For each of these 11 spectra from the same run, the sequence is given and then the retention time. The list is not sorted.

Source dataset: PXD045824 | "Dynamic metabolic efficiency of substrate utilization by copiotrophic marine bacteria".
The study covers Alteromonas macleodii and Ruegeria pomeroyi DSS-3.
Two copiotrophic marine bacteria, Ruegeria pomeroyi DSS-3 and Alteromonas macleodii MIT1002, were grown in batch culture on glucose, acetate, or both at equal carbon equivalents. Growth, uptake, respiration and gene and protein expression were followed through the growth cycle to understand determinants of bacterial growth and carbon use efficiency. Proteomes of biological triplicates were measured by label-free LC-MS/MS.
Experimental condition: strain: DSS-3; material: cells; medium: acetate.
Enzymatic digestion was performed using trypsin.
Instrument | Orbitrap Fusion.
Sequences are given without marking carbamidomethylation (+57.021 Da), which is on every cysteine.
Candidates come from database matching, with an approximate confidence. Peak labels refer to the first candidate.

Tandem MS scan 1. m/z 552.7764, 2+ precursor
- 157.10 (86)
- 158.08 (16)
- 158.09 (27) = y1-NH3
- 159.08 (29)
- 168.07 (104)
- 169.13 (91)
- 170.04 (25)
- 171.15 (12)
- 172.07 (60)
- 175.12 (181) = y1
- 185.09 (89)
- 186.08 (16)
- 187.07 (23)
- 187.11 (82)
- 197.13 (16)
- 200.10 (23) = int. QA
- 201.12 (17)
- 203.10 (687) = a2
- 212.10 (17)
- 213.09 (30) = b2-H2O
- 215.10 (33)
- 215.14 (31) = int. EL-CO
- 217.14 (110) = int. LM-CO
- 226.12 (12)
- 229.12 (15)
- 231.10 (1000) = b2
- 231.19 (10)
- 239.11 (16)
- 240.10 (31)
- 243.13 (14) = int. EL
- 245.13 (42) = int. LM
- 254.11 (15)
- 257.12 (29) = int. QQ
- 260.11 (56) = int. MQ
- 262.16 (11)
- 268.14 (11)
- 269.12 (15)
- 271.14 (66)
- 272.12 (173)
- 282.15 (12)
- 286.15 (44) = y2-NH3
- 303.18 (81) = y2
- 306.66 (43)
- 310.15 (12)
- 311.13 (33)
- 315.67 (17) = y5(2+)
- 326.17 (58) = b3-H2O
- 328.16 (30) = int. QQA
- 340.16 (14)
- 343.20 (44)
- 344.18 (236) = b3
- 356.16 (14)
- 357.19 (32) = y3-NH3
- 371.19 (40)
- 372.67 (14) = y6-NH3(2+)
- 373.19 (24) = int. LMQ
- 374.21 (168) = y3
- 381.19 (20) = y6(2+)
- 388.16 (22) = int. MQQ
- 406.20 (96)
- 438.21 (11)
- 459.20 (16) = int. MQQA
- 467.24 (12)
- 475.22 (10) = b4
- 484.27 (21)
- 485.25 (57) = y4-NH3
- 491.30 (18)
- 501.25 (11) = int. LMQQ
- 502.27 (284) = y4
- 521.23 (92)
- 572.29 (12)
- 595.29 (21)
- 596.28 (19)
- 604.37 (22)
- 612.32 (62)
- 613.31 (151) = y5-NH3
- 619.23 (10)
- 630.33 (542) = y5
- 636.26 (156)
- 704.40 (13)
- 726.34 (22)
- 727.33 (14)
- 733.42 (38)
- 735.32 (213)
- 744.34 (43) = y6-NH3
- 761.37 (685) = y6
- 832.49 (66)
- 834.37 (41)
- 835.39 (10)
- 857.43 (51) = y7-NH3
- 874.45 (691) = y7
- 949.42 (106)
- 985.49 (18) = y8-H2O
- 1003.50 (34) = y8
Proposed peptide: TELMQQAQR [confident]
Further peaks fit a co-eluting peptide: GVDVVDDSSGR/2 at m/z 553.26, with 157.10 b2; 272.12 b3; 371.19 b4; 406.20 y4; 521.23 y5; 636.26 y6; 735.32 y7; 949.42 y9
RT (min): 44.0

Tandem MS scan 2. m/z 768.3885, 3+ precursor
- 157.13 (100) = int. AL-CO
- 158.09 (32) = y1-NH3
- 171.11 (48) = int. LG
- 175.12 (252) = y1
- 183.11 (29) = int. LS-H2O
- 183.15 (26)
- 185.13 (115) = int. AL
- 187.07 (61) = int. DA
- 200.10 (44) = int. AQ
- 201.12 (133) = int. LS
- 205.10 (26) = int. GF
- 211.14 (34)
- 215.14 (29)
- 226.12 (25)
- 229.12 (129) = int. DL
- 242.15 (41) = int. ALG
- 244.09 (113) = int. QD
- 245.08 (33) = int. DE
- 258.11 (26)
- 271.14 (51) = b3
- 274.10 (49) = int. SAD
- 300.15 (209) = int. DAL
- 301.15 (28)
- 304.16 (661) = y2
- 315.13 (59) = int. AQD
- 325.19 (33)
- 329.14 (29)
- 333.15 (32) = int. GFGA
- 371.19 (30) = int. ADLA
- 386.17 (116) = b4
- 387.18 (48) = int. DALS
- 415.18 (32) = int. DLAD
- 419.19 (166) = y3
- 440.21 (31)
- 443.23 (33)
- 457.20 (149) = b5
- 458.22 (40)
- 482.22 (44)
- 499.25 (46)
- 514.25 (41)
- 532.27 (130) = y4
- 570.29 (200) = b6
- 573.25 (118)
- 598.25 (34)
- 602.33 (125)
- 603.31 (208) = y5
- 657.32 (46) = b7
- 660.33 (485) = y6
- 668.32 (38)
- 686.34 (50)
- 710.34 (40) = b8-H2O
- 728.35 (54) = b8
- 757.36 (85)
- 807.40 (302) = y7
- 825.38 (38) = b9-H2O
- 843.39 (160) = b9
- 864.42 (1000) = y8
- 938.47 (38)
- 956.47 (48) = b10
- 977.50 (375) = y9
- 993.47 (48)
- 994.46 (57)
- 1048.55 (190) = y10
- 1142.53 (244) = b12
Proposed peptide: AAQDALSADLADLALGFGALDER [confident]
RT (min): 144.4

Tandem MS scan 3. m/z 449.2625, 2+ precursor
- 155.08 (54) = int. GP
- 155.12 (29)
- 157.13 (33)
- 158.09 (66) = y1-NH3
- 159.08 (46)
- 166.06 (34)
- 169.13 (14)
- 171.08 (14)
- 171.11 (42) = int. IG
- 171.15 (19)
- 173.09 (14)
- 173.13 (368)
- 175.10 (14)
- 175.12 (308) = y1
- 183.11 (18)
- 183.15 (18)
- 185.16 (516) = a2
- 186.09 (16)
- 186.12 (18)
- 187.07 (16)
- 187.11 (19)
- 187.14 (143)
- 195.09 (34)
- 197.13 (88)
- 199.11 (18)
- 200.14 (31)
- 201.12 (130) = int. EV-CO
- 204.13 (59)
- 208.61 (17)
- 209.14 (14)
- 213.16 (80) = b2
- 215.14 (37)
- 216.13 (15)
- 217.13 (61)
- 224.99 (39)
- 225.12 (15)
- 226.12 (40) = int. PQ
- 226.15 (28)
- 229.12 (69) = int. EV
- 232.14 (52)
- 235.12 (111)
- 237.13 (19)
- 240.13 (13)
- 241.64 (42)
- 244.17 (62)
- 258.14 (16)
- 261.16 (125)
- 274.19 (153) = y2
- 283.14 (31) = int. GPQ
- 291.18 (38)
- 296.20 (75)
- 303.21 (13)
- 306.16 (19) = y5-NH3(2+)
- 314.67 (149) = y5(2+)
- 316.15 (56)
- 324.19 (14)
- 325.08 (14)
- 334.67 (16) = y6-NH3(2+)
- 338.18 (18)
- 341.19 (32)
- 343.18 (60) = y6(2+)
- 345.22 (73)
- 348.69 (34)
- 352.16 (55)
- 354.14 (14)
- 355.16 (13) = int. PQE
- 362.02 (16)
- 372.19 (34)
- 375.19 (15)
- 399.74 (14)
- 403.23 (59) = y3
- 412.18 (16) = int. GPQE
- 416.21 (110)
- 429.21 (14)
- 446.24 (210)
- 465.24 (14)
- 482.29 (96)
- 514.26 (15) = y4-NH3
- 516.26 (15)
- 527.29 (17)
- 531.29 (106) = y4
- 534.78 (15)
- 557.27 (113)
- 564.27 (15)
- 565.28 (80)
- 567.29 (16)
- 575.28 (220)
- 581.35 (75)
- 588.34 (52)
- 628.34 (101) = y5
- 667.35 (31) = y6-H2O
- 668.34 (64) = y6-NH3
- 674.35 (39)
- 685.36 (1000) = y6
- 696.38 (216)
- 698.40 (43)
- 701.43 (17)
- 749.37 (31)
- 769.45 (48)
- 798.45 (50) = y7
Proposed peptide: VIGPQEVR [confident]
RT (min): 46.7

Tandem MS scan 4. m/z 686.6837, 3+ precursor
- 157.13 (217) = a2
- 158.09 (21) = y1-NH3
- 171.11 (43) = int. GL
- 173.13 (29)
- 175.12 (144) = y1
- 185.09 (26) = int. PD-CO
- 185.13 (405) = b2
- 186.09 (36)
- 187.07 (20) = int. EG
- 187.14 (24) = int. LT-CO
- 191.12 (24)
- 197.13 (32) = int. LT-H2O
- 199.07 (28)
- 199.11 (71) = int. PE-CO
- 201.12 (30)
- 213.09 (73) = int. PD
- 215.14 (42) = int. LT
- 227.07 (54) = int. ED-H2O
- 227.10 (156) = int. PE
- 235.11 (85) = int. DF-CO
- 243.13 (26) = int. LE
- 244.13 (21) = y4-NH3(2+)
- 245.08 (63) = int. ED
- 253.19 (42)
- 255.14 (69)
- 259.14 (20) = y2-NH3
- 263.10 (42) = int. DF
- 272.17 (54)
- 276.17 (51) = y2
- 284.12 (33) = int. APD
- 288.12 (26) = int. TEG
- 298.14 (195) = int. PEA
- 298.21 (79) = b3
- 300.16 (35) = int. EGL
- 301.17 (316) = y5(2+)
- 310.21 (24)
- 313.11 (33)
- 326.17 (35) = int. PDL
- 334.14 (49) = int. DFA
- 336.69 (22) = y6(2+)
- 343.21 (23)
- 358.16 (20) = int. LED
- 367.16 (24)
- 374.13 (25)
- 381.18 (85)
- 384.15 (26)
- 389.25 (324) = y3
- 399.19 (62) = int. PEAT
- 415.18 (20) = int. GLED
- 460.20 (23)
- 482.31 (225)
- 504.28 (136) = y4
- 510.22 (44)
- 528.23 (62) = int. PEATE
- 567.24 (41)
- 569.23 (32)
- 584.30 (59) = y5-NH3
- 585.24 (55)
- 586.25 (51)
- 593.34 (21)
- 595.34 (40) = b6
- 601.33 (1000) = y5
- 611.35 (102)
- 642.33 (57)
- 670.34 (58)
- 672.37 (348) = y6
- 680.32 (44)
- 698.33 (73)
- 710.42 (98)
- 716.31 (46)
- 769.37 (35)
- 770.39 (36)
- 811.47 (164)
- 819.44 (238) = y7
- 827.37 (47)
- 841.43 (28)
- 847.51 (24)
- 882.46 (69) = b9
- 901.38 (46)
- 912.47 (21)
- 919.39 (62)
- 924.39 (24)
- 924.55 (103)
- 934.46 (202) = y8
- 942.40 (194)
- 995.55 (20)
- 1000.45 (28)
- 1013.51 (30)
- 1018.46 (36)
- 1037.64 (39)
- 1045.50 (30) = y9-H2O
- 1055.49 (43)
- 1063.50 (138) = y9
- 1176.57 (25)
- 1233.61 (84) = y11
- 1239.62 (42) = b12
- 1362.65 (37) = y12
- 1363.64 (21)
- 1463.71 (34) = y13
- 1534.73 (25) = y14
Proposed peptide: ALLPEATEGLEDFAPDLTR [confident]
Further peaks fit a co-eluting peptide: AGIDKAEVSETILGQVLTAAQGQNPAR/4 at m/z 685.12, with 343.21 y3; 642.33 y6; 770.39 y7; 841.43 y8; 912.47 y9; 1013.51 y10
RT (min): 125.4

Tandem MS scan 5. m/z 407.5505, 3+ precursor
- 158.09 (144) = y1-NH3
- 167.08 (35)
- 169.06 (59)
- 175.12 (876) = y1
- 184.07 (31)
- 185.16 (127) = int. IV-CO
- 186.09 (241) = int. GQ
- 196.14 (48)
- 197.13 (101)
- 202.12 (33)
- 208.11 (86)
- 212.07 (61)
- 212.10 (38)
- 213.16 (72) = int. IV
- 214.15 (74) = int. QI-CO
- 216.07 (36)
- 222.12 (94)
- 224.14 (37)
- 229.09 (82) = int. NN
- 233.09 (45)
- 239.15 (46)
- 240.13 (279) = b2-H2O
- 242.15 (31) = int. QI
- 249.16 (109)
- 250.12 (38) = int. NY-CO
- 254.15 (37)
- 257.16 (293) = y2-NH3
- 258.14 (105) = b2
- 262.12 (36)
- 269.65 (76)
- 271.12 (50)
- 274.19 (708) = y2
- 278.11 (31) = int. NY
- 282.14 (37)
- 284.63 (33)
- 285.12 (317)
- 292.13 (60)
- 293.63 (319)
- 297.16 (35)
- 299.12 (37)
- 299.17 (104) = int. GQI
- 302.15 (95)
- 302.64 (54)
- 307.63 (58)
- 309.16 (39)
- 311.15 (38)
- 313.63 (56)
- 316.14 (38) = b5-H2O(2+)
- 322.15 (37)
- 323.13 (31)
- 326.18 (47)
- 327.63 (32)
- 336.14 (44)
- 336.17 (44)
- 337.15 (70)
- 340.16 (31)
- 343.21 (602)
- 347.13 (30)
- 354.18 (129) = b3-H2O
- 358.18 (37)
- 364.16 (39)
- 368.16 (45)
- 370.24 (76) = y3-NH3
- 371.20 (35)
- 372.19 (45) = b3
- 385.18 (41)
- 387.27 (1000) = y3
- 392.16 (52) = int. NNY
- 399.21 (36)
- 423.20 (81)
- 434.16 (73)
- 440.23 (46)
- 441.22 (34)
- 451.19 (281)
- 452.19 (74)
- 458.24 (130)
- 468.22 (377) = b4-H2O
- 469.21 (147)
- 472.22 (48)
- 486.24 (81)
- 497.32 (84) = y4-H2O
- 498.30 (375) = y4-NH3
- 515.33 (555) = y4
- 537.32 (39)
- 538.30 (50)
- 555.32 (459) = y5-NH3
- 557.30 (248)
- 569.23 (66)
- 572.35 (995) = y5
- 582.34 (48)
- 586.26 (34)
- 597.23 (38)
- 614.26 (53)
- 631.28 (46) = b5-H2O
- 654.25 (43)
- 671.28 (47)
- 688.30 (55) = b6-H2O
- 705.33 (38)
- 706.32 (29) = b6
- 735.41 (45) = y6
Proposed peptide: EKNNYGQIVR [confident]
RT (min): 42.0

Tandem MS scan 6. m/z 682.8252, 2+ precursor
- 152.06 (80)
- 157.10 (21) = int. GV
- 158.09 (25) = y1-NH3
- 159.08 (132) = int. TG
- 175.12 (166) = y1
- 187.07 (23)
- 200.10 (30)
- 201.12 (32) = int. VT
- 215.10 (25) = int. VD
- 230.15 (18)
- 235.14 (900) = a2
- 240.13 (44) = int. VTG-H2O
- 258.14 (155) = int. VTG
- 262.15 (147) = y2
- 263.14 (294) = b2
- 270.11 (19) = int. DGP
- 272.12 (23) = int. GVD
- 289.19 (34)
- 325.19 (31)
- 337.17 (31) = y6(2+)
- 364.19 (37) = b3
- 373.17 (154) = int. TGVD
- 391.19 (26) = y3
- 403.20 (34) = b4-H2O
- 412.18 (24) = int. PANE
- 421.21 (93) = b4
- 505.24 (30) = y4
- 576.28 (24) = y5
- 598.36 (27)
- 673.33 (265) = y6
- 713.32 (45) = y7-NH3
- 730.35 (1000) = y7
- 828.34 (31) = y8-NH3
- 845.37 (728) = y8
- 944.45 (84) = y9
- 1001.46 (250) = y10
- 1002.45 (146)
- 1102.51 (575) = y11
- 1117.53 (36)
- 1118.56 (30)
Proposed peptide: YVTGVDGPANESR [confident]
RT (min): 47.4

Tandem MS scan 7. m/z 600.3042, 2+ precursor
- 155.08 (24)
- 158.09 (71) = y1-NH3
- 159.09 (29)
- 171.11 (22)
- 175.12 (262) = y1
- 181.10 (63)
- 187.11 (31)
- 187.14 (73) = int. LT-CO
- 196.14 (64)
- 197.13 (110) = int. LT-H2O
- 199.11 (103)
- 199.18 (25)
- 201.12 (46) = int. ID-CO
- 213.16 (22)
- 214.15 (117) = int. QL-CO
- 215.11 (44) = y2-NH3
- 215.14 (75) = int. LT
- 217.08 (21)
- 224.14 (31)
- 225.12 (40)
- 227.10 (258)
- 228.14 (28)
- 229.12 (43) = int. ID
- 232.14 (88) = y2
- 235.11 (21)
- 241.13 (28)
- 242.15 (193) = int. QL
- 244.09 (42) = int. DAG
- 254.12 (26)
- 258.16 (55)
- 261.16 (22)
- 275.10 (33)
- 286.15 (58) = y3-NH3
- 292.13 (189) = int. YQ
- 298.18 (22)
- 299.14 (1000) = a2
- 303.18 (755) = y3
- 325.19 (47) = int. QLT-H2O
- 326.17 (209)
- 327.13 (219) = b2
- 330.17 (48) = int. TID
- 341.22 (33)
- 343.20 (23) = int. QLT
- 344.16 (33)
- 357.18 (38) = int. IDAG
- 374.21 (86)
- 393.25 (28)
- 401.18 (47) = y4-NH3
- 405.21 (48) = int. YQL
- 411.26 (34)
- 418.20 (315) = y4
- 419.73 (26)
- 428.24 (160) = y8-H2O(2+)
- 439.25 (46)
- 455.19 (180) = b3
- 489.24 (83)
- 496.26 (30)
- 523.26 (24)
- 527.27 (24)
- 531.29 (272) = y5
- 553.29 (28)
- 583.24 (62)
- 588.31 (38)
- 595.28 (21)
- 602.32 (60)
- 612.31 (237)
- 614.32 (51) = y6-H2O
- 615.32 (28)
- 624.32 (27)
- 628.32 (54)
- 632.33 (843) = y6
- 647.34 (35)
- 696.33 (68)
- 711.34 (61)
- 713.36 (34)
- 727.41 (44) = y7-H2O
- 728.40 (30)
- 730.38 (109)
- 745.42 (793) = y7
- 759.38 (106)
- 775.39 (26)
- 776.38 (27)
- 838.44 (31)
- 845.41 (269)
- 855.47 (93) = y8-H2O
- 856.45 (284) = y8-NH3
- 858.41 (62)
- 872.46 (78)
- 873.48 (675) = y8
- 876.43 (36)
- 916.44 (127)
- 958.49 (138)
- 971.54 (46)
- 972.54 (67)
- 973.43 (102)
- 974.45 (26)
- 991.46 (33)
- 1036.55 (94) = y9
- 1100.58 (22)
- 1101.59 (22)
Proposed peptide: YYQLTIDAGR [confident]
Further peaks fit a co-eluting peptide: PEVIFPGPEGR/2 at m/z 599.32, with 227.10 b2; 326.17 b3; 439.25 b4; 612.31 y6; 759.38 y7; 872.46 y8; 1100.58 y10
RT (min): 78.2

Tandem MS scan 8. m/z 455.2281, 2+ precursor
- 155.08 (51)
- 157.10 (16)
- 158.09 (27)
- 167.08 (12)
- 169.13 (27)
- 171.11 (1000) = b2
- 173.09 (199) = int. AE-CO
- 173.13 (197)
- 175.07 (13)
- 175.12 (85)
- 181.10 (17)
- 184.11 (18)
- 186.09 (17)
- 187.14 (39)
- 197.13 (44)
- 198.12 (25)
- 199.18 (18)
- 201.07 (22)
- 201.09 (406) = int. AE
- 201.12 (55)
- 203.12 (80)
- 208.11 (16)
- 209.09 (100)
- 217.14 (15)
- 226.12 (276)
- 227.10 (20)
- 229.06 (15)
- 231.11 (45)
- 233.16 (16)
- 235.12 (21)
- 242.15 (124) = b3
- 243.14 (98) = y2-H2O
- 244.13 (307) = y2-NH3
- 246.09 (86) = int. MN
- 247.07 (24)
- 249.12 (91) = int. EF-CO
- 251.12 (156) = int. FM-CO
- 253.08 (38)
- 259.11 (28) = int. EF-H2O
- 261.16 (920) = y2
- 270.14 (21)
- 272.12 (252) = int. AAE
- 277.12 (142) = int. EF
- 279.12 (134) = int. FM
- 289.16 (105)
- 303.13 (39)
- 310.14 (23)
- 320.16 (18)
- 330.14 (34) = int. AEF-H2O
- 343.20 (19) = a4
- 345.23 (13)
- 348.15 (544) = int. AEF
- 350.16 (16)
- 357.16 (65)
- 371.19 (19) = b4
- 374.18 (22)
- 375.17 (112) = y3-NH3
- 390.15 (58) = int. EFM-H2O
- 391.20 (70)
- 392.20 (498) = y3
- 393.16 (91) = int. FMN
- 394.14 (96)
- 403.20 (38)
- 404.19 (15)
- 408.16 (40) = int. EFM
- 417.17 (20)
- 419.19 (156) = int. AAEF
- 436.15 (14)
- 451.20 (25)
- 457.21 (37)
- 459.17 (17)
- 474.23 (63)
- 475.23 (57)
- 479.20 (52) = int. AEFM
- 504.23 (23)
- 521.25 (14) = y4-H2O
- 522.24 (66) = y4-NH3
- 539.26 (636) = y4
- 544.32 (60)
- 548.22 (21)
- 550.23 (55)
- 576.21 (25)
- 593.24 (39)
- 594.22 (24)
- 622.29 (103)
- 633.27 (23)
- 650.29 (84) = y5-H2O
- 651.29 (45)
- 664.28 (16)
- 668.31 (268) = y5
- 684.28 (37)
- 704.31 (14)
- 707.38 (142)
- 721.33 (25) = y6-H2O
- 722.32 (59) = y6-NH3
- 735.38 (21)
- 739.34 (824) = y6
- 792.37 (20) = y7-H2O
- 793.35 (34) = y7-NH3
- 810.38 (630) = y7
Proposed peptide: VAAEFMNK [confident]
RT (min): 52.5

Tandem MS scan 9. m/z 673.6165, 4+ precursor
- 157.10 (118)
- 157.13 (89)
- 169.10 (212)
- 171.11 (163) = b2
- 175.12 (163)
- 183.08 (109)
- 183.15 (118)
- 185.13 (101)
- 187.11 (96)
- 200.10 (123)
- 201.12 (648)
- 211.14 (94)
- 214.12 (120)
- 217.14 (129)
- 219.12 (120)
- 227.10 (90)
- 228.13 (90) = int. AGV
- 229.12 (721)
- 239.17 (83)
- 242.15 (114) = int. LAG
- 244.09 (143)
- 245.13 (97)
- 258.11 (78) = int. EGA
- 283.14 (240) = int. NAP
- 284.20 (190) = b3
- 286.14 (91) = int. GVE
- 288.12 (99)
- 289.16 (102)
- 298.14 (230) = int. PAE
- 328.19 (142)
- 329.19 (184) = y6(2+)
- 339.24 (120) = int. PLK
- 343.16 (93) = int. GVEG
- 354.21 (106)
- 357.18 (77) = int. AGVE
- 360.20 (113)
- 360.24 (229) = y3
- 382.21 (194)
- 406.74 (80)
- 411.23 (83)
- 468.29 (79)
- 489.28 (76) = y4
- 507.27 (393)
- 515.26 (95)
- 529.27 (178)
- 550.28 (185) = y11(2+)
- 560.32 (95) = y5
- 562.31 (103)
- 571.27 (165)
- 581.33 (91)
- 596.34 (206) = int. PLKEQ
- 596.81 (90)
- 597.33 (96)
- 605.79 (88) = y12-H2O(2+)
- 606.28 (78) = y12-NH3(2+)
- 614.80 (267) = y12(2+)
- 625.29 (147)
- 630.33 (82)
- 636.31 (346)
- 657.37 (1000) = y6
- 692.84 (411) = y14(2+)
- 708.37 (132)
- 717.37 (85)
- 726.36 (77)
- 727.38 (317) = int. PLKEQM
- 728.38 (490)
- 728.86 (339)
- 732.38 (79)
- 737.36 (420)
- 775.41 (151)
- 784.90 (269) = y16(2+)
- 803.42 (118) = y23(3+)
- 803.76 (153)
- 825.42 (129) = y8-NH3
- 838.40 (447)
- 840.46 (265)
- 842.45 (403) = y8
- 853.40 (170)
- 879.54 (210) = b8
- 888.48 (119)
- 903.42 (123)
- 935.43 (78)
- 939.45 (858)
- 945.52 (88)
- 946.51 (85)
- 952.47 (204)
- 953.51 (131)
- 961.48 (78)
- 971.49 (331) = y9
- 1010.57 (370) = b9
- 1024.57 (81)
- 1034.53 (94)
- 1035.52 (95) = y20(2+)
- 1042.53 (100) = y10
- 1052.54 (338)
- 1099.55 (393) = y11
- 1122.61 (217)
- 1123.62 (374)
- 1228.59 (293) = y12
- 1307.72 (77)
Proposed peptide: LGIPLKEQMILAGVEGAENAPAEGRK [confident]
RT (min): 104.9

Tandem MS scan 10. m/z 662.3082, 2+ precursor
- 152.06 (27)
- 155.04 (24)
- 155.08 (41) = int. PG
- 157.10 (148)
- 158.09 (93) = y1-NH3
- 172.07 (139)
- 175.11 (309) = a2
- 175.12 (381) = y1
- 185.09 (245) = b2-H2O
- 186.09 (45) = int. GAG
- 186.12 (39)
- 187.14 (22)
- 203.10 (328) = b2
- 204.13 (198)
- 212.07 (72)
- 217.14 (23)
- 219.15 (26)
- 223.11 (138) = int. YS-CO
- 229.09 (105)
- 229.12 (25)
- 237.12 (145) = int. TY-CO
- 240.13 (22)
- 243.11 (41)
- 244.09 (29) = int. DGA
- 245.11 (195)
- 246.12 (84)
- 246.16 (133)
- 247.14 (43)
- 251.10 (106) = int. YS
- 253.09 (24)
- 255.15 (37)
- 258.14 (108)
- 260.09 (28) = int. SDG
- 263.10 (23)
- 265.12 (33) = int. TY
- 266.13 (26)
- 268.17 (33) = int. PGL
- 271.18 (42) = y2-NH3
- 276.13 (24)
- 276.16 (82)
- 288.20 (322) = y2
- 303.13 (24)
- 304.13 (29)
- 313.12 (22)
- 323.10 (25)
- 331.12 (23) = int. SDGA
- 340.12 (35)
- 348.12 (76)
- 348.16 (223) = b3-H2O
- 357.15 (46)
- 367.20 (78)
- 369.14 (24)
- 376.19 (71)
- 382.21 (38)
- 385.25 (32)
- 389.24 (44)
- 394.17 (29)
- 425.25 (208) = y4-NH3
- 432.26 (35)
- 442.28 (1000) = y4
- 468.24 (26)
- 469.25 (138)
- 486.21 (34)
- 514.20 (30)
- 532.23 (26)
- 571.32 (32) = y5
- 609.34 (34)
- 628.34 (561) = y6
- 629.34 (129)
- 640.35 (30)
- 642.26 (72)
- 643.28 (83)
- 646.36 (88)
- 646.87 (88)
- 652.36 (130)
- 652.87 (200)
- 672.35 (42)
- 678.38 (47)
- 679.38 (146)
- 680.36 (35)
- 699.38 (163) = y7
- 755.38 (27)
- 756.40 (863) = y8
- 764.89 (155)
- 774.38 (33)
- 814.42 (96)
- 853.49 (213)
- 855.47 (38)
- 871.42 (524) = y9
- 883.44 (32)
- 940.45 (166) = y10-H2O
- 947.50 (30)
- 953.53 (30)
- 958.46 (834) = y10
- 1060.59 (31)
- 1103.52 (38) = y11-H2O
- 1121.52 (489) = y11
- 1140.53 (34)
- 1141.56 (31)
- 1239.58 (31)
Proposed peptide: TTYSDGAGEPGLR [fairly confident]
RT (min): 51.4

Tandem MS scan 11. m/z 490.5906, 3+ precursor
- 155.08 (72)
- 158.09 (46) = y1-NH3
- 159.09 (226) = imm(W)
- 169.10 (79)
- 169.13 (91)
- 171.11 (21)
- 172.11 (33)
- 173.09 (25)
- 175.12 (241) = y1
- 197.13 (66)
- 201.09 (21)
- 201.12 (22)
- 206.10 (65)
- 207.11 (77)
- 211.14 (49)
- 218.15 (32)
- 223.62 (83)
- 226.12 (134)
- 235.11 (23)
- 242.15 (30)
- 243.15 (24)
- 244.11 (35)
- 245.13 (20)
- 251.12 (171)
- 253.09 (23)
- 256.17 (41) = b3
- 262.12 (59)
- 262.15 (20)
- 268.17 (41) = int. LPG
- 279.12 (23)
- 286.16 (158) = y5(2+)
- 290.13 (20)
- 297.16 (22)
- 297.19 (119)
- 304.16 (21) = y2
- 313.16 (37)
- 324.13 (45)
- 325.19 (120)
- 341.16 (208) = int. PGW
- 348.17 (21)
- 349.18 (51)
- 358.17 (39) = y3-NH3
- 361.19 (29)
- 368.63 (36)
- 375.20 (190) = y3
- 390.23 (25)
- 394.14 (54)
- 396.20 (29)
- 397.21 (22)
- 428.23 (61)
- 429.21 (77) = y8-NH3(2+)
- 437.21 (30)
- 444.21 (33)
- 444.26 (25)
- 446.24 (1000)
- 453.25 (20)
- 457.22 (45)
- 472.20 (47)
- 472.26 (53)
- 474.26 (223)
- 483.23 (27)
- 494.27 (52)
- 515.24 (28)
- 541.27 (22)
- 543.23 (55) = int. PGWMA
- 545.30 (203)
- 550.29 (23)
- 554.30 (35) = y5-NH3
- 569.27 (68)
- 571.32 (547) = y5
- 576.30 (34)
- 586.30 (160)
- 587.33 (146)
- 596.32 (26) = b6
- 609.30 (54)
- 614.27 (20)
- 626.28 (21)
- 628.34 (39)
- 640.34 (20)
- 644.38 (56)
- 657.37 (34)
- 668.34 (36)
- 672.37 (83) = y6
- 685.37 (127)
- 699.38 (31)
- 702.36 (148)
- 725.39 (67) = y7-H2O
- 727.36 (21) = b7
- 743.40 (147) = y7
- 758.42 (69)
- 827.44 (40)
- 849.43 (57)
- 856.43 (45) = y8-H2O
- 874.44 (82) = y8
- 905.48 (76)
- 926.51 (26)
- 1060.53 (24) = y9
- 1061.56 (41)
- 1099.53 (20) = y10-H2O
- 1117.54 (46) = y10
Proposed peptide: AALPGWMATPVAER [confident]
Further peaks fit a co-eluting peptide: AGIPAGVFNVVPSSR/3 at m/z 490.94, with 242.15 b3; 262.15 y2; 349.18 y3; 446.24 y4; 545.30 y5; 644.38 y6; 758.42 y7; 827.44 b9; 905.48 y8; 926.51 b10
RT (min): 98.3